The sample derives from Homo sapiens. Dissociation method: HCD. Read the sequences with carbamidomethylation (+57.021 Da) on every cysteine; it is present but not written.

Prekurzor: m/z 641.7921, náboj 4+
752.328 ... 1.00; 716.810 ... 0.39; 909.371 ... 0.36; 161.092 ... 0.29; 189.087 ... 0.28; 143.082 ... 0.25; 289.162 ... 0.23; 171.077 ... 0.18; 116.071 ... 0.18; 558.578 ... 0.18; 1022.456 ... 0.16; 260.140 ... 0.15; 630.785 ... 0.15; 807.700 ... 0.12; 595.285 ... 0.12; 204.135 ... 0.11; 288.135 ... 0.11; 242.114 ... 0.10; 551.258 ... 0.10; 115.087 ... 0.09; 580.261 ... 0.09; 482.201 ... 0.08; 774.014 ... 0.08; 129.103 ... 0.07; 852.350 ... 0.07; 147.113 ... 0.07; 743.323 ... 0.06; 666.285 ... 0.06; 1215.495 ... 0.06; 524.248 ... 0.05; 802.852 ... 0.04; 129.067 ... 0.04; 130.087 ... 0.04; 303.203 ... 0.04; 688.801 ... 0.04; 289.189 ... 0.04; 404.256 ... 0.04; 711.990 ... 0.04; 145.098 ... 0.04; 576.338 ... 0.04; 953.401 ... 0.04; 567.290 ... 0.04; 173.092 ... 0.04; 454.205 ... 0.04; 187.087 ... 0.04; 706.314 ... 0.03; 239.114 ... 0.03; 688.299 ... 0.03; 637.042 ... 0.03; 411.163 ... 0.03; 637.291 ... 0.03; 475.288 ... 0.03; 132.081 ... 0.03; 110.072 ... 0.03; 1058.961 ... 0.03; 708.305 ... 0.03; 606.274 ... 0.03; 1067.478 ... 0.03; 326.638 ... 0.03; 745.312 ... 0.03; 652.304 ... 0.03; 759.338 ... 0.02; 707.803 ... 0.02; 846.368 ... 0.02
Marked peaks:
289.162	y2+ +NR
551.258	y4+ +FD
666.285	y5+ +D
852.350	y7+ +GE
909.371	y8+ +G
1022.456	y9+ +L
580.261	y10++ +H
630.785	y11++ +T
688.299	y12++ +D
716.810	y13++ +G
752.328	y14++ +A
802.852	y15++ +T
759.338	b22+++
707.803	y13-H2O++
637.291	parent-H2O++++
129.067	int AG
145.098	int AT-CO
173.092	int AT
239.114	int TH
411.163	int GDTH
110.072	imm H
688.801	y12++ isotope
708.305	y13-H2O++ isotope
Rank 1: (+43.01)-DAGVFEVKATAGDTHLGGEDFDNR, 0.90
Formula: C108H162N32O41
Monoisotopic mass: 2563.1575 Da
Precursor mass error: -7.1 ppm
Matched intensity: 48%
Cleavages seen: 12 of 23
Measured neutral mass: 2563.139 Da
Order not shown by the fragments: D1-A9, G18-E19, F21-D22, N23-R24